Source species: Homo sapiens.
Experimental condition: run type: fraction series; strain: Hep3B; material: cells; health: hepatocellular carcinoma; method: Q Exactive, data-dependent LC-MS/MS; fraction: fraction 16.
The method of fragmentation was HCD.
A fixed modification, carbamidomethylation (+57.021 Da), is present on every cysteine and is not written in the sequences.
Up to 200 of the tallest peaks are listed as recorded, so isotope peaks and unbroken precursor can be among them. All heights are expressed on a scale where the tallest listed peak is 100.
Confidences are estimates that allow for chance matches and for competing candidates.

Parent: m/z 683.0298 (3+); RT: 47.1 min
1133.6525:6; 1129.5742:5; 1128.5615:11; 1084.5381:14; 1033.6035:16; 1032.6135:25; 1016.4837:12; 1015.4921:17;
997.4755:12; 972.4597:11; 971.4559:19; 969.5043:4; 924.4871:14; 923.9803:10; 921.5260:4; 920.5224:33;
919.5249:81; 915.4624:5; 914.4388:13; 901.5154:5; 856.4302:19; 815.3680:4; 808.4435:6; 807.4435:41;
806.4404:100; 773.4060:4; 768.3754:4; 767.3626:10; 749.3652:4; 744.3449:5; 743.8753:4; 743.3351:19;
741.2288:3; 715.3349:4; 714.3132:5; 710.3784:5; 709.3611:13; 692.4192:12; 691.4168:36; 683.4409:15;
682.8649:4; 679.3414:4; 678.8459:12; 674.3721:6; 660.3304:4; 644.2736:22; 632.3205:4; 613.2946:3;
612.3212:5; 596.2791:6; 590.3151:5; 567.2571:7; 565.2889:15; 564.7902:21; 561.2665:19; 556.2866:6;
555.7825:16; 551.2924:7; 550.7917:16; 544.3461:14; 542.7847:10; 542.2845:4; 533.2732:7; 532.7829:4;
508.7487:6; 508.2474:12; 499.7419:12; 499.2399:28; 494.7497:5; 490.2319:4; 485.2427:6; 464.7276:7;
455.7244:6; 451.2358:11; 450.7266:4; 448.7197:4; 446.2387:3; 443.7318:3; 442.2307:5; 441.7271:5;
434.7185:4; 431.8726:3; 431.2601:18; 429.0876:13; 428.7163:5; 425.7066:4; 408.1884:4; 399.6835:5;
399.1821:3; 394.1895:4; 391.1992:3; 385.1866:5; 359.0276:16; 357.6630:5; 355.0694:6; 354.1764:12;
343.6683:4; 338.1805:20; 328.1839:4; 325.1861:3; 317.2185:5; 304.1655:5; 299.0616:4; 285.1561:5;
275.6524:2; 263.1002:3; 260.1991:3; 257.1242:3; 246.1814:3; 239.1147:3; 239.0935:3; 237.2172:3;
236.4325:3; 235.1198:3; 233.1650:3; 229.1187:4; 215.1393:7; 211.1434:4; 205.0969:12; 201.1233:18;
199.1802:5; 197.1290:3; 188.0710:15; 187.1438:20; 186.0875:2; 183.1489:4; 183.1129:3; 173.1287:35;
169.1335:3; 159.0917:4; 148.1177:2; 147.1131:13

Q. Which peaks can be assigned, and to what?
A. y1 +K 147.1131 | y2 +V 246.1814 | y3 +A 317.2185 | y4 +N 431.2601 | y5 +I 544.3461 | y6 +F 691.4168 | y7 +D 806.4404 | y8 +L 919.5249 | y9 +L 1032.6135 | y10 +T 1133.6525 | y16++ 923.9803 | b2 +TV 201.1233 | b3 +H 338.1805 | b7 767.3626 | b8 +F 914.4388 | b9 +T 1015.4921 | b9++ 508.2474 | b10 +L 1128.5615 | b10++ 564.7902 | b12++ +LD 678.8459 | y8-H2O 901.5154 | y16-NH3++ 915.4624 | b2-H2O 183.1129 | b7-H2O 749.3652 | b8-H2O++ 448.7197 | b9-H2O 997.4755 | b9-H2O++ 499.2399 | b10-H2O++ 555.7825 | b11-H2O++ 612.3212 | b13-NH3++ 743.8753 | a2 173.1287 | int NA 186.0875 | int TL-CO 187.1438 | int TL-H2O 197.1290 | int TL 215.1393 | int LD 229.1187 | int NAV 285.1561 | int FINA 446.2387 | int DFIN 490.2319 | y1 13C 148.1177 | b9-H2O++ 13C 499.7419 | b9++ 13C 508.7487 | b10-H2O++ 13C 556.2866 | b10++ 13C 565.2889 | b12++ 13C 679.3414 | y6 13C 692.4192 | y7 13C 807.4435 | y7 13C2 808.4435 | y8 13C 920.5224 | y8 13C2 921.5260 | y16++ 13C 924.4871 | b10 13C 1129.5742

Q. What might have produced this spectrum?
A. TVHGKEDFTLLDFINAVK (prob. 90%)

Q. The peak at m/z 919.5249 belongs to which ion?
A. m/z 919.5249 is identified as y8, representing the last 8 residues (LDFINAVK), charge 1+.